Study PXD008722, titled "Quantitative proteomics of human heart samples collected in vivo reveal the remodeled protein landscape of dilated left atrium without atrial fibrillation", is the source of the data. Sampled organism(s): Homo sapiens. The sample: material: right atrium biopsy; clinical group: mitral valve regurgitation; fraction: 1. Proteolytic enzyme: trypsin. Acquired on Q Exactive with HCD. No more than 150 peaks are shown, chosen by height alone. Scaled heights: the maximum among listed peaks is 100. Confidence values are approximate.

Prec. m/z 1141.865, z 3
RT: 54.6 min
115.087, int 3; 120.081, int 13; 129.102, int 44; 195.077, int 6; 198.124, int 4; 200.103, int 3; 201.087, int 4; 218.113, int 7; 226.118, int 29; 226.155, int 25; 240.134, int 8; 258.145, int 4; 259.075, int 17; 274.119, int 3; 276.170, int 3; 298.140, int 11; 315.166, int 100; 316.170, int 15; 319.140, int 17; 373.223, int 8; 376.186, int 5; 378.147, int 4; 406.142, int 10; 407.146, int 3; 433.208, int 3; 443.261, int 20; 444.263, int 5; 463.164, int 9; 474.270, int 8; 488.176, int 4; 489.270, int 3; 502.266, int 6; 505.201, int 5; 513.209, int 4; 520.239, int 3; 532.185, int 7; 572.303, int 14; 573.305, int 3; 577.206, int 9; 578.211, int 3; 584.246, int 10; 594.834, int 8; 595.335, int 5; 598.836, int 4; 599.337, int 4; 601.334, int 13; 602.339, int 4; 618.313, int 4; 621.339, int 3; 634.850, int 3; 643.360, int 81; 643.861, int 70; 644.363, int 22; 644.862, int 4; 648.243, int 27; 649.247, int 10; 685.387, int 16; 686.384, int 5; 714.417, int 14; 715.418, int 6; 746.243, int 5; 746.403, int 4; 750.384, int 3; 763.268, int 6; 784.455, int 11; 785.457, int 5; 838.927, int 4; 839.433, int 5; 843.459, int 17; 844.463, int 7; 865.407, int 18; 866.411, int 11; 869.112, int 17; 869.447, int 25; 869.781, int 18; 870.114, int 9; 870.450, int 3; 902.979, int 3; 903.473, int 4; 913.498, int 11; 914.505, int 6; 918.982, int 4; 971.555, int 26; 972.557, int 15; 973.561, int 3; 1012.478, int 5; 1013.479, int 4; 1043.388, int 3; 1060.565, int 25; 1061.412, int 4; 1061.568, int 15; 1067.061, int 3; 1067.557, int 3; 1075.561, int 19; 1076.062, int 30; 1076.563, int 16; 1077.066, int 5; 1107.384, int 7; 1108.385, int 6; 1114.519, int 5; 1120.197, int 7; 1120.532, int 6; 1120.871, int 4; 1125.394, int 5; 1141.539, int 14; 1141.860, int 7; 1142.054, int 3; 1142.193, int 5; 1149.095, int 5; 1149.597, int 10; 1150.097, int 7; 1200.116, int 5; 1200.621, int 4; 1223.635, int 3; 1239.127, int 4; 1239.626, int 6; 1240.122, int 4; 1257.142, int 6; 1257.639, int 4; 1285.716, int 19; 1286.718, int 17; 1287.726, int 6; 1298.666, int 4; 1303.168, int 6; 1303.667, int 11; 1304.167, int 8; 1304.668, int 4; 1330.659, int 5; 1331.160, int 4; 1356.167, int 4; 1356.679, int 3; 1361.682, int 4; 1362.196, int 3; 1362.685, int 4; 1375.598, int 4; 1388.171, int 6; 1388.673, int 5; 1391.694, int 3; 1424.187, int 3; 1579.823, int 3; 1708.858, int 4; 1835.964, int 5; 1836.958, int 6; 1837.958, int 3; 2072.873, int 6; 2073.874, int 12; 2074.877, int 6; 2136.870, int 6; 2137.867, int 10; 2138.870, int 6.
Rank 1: QM[+15.9949]FGNADMN[+0.9840]TFPTFKFEDPKFEVIEKPQA (0.99)
Molecular formula: C156H227N35O48S2
Calculated mass: 3422.5839 Da
Share of listed intensity explained: 64%
Bonds covered: 15 of 28
From protein: ATP synthase peripheral stalk subunit F6, mitochondrial (ATP5PF, P18859)
Taxon: Homo sapiens
Fragment annotation: F immonium = 120.08, internal-PQ-CO = 198.12, y2-H2O+ = 200.10, y2-NH3+ = 201.09, y2+ = 218.11, internal-PQ = 226.12, internal-PK = 226.16, internal-EK-H2O = 240.13, internal-EK = 258.15, b2-NH3+ = 259.08, internal-FK = 276.17, y3-NH3+ = 298.14, y3+ = 315.17, y3+ M+1 = 316.17, internal-FGN = 319.14, internal-PKF = 373.22, internal-FEV = 376.19, b3-NH3+ = 406.14, b3-NH3+ M+1 = 407.15, y4+ = 443.26, y4+ M+1 = 444.26, b4-NH3+ = 463.16, internal-PTFK = 474.27, internal-FEVI = 489.27, internal-PKFE = 502.27, internal-KFED = 520.24, y5+ = 572.30, y5+ M+1 = 573.31, b5-NH3+ = 577.21, b5-NH3+ M+1 = 578.21, y10++ = 594.83, y10++ M+1 = 595.34, internal-PKFEV = 601.33, internal-PKFEV M+1 = 602.34, internal-PTFKF = 621.34, y11-NH3++ = 634.85, y11++ = 643.36, y11++ M+1 = 643.86, y11++ M+2 = 644.36, y11++ M+3 = 644.86, b6-NH3+ = 648.24, b6-NH3+ M+1 = 649.25, y6+ = 685.39, y6+ M+1 = 686.38, internal-PKFEVI = 714.42, internal-PKFEVI M+1 = 715.42, internal-PTFKFE = 750.38, b7-NH3+ = 763.27, y7+ = 784.46, y7+ M+1 = 785.46, y14++ = 838.93, y14++ M+1 = 839.43, y15++ = 902.98, y15++ M+1 = 903.47, y8+ = 913.50, y8+ M+1 = 914.51, y9+ = 1060.57, y9+ M+1 = 1061.57, y18++ = 1075.56, y18++ M+1 = 1076.06, y18++ M+2 = 1076.56, y18++ M+3 = 1077.07, prec-CH4SO+++ = 1120.53, prec-CH4SO+++ M+1 = 1120.87, prec+++ = 1141.86, prec+++ M+1 = 1142.19, y19++ = 1149.10, y19++ M+1 = 1149.60, y19++ M+2 = 1150.10, y21++ = 1257.14, y21++ M+1 = 1257.64, y11+ = 1285.72, y11+ M+1 = 1286.72, y11+ M+2 = 1287.73, b18-CH4SO+ = 2074.88